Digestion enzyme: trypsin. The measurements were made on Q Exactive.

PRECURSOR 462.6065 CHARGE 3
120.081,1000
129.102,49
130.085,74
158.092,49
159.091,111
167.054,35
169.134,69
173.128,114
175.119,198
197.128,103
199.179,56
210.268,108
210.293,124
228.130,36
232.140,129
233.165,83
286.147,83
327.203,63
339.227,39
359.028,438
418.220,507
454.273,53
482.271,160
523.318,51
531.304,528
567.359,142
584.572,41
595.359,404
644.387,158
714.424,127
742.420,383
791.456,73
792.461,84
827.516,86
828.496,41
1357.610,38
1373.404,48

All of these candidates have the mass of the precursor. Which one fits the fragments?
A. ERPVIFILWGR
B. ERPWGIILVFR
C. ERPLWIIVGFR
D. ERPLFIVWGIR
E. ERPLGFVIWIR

The answer is ERPVIFILWGR, option A. A count of matched b and y ions gives 9 for A, 2 for B, 2 for C, 3 for D and 2 for E.

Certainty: 99%
Peak assignments: y(1) +R at 175.119, y(2) +G at 232.140, y(3) +W at 418.220, y(4) +L at 531.304, y(5) +I at 644.387, y(6) +F at 791.456, b(4) at 482.271, b(5) +I at 595.359, b(6) +F at 742.420, y(1)-NH3 at 158.092, a(5) at 567.359, a(6) at 714.424, PV-CO internal at 169.134, PV internal at 197.128, immonium F at 120.081, immonium W at 159.091